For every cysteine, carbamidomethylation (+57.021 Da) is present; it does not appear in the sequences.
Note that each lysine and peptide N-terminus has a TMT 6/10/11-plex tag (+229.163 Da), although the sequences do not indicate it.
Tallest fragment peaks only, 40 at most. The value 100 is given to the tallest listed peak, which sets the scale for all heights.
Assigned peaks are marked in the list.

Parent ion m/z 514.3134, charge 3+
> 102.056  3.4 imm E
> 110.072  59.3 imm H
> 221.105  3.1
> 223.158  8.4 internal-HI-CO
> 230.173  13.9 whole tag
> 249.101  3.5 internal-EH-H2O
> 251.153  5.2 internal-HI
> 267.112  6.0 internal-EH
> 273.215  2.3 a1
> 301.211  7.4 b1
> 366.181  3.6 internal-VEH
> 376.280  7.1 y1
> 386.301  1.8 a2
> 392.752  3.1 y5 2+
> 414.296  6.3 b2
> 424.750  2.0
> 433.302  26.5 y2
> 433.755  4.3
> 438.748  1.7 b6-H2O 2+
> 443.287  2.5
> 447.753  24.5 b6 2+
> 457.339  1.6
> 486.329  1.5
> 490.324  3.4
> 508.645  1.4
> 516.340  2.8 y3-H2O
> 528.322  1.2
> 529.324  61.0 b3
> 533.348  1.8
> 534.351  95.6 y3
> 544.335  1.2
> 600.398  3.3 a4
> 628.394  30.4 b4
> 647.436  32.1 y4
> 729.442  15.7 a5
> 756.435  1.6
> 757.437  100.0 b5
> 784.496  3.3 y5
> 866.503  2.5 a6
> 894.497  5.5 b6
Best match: AIDVEHITGK, 0.99
Modified residues: only the fixed ones | Error: +10.2 ppm | Share of listed intensity explained: 95% | Backbone bonds with an ion: 9 of 9 | Protein: Pyridoxamine 5'-phosphate oxidase-related FMN-binding (Dhaf_1739, B8FPX1) | Protein's organism: Desulfitobacterium hafniense | Specificity: one end was not made by the enzyme

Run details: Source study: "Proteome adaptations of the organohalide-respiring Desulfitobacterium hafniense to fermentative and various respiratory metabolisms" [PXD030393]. The material is from Desulfitobacterium hafniense DCB-2. Sample details: strain: DCB-2; material: cells; extract: OFF-Gel peptide fraction; fraction: 05. The peptides come from proteins digested with trypsin. Instrument: Orbitrap Fusion Lumos (fragmentation by HCD).